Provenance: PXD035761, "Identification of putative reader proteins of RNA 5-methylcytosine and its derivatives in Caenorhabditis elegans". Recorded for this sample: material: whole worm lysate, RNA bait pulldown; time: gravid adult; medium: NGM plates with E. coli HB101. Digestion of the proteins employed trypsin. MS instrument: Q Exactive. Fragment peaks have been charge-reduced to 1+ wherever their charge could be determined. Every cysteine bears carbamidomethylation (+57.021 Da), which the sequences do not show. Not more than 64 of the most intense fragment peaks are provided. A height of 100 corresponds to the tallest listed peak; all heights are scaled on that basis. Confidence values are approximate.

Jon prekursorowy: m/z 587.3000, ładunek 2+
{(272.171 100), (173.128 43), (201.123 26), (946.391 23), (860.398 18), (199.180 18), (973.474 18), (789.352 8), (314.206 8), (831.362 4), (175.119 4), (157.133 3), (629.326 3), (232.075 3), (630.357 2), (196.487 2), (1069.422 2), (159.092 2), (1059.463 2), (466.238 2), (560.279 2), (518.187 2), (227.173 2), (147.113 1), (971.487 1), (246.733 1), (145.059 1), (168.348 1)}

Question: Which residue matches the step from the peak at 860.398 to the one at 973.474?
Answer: A residue mass of 113.084, that of leucine or isoleucine (L/I), matches the observed gap of 113.076.

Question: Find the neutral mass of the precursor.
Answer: 1172.585 Da, calculated as (m/z − 1.00728) × 2.

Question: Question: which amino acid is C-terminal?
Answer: That is arginine (R).

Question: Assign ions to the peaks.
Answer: y1 +R (175.119), y2 +P (272.171), y5 +EID (629.326), y6 +C (789.352), y7 +A (860.398), y8 +I (973.474), b2 +TV (201.123), b3 +I (314.206), a2 (173.128), internal AC (232.075), internal CEID (518.187)

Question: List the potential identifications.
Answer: TVIACEIDPR
Estimated probability: 0.99
Lower-ranked matches: none

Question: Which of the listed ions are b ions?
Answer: b2 and b3.

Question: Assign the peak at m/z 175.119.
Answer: That's y1 at m/z 175.119, in other words the last residue (R), charge 1+.

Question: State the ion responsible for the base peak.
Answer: The peak at m/z 272.171 belongs to y2, i.e. the last 2 residues (PR), charge 1+.